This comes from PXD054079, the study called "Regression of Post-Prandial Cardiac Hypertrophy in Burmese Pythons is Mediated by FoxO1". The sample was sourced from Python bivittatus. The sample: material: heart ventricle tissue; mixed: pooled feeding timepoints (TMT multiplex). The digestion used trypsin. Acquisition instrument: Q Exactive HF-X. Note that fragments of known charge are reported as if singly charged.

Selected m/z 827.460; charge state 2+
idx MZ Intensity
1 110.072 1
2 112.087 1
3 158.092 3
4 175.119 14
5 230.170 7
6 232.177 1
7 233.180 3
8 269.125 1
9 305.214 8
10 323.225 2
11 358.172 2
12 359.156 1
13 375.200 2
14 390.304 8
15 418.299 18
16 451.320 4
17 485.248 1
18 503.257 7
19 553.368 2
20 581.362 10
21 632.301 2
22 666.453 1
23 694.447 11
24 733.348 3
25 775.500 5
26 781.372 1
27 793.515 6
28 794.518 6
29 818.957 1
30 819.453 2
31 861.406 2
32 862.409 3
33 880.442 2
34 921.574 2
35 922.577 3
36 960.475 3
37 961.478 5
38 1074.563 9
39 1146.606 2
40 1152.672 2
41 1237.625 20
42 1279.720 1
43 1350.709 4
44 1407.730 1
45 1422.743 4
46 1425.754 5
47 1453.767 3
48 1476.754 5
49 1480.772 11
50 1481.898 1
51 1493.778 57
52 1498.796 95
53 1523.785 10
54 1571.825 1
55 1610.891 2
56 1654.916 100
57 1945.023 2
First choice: [TMTpro]-LYLVQTEQAER [confident, 99%]
PTMs: a TMTpro tag on the N-terminus; Share of listed intensity explained: 23%; Bonds covered: 9 of 10; Source protein: Ephrin-B3 (EFNB3, A0A9F2RBN3); Residues: 80-90; Organism: Python bivittatus; Order taken from the database: A9-E10
What each peak is: 175.119 y1; 375.200 y3; 503.257 y4; 632.301 y5; 733.348 y6; 861.406 y7; 960.475 y8; 418.299 b1; 581.362 b2; 694.447 b3; 793.515 b4; 921.574 b5; 1279.720 b8; 158.092 y1-NH3; 358.172 y3-NH3; 485.248 y4-H2O; 775.500 b4-H2O; 390.304 a1; 553.368 a2; 666.453 a3; 359.156 int(QTE); 112.087 R-NH3 immonium; 305.214 whole tag